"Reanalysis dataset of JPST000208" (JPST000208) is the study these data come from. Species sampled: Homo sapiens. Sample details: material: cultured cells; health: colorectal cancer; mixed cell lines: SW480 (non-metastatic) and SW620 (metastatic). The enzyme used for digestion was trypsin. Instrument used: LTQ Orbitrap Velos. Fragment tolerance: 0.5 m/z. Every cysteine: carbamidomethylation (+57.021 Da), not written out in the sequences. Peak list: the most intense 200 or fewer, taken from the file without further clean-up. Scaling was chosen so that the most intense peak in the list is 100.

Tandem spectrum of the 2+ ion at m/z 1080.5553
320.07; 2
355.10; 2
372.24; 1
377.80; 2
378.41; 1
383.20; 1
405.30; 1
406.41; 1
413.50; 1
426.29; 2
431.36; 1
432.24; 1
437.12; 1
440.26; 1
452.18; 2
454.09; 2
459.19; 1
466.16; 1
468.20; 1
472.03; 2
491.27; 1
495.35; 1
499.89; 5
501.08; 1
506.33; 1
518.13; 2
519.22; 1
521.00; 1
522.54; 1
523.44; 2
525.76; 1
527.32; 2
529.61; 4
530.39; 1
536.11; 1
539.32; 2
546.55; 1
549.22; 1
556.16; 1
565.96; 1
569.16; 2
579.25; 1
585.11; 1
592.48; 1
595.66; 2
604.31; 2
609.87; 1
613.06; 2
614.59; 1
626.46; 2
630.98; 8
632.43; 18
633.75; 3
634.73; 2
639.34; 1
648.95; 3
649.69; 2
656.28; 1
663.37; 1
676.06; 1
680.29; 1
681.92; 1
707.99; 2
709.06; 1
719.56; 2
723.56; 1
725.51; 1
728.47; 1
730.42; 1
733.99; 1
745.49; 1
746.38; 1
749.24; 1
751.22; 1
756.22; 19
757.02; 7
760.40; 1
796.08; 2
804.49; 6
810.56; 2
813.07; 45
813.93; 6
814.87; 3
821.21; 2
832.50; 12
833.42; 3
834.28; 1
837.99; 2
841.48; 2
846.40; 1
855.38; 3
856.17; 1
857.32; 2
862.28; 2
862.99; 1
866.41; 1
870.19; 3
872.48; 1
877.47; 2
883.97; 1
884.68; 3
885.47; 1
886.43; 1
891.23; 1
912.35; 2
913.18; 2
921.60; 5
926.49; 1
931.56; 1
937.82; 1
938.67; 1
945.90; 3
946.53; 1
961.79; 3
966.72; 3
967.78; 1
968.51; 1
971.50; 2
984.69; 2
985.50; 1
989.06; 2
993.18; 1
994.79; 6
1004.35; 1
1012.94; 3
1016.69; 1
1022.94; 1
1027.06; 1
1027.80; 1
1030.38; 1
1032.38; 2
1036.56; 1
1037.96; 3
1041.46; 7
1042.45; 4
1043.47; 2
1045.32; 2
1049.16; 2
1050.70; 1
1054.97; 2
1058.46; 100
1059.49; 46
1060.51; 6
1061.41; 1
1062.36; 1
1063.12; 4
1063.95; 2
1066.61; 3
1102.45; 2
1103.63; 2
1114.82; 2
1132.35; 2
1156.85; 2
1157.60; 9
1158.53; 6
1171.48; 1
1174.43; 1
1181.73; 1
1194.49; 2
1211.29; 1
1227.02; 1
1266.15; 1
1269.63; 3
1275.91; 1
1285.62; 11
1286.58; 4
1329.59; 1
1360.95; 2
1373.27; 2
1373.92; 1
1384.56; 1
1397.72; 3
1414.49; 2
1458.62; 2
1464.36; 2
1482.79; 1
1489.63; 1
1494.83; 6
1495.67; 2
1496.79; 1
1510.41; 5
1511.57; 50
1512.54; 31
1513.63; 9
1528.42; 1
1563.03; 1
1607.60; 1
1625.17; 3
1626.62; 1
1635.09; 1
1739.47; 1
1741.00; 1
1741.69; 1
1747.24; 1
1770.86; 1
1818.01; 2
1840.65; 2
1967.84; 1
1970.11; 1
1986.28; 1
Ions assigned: 632.43 -> y5, 832.50 -> y7, 1058.46 -> y9, 1157.60 -> y10, 1285.62 -> y11, 1511.57 -> y13, 756.22 -> y13^2+, 813.07 -> y14^2+, 1041.46 -> y9-NH3, 1494.83 -> y13-NH3, 630.98 -> b6-H2O, 833.42 -> y7 iso1, 1042.45 -> y9-NH3 iso1, 1059.49 -> y9 iso1, 1158.53 -> y10 iso1, 1286.58 -> y11 iso1, 1495.67 -> y13-NH3 iso1, 1512.54 -> y13 iso1
First choice: TAFTDLPEQVPESISNQKR (confidence 0.99)
Elemental formula: C93H150N26O33
Calculated monoisotopic mass: 2159.0859 Da
Share of listed intensity explained: 55%
Cleavages seen: 7 of 18
Protein match: Beta-1-syntrophin (SNTB1, Q13884)
Residues: 93-111
Organism: Homo sapiens
Observed mass: 2159.096 Da
Order taken from the database: T1-D5, P7-E8, P11-E12, S13-I14, S15-R19